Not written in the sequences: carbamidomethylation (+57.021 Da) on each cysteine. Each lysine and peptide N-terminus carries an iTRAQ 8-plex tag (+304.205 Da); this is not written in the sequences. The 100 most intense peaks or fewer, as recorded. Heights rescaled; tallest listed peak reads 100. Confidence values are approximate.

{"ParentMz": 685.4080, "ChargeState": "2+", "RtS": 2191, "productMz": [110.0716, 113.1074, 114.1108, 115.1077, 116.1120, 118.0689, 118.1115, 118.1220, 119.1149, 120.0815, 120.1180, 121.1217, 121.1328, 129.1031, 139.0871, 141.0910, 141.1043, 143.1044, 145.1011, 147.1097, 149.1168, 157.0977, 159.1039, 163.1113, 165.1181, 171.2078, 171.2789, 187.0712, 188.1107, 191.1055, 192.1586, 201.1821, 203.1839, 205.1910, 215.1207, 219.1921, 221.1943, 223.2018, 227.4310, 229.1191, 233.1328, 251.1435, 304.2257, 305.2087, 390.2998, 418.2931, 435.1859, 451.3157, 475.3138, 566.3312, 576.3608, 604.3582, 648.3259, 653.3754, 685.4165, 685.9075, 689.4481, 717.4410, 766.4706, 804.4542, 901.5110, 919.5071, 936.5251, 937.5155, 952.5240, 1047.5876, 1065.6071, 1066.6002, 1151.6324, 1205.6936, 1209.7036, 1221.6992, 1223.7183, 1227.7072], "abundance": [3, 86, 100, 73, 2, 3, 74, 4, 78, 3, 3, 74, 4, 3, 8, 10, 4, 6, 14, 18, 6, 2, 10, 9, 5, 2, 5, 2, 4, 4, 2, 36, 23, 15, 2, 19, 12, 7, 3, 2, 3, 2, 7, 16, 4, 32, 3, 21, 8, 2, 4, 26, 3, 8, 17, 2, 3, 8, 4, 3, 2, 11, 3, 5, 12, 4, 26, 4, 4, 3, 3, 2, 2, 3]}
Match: LGELSDK, fairly high
PTMs: only the fixed ones | Elemental formula: C46[13C]14H104N14[15N]2O19 | Theoretical neutral mass: 1368.8074 Da | Mass error: -4.3 ppm | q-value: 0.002 | Precursor neutral mass: 1368.801 Da | Residues the ladder does not order: S5-D6
Explained peaks: reporter ion = 114.1108, reporter ion = 113.1074, reporter ion = 119.1149, reporter ion = 118.1115, reporter ion = 121.1217, reporter ion = 115.1077, b(1) = 418.2931, b(3) = 604.3582, y(1) = 451.3157, tag ion = 305.2087, y(6) = 952.5240, b(6) = 919.5071, b(2) = 475.3138, y(3) = 653.3754, b(4) = 717.4410, y(4) = 766.4706, a(1) = 390.2998, reporter ion = 118.1220, a(3) = 576.3608, reporter ion = 120.1180, a(4) = 689.4481, reporter ion = 116.1120

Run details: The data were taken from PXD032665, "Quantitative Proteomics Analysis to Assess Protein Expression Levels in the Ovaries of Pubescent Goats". Species: Capra hircus. Sample details: strain: Anhui white goat; material: ovary; itraq mix: prepubertal and pubertal ovaries. Proteins were digested with trypsin. The mass spectrometer used for acquisition was Q Exactive HF.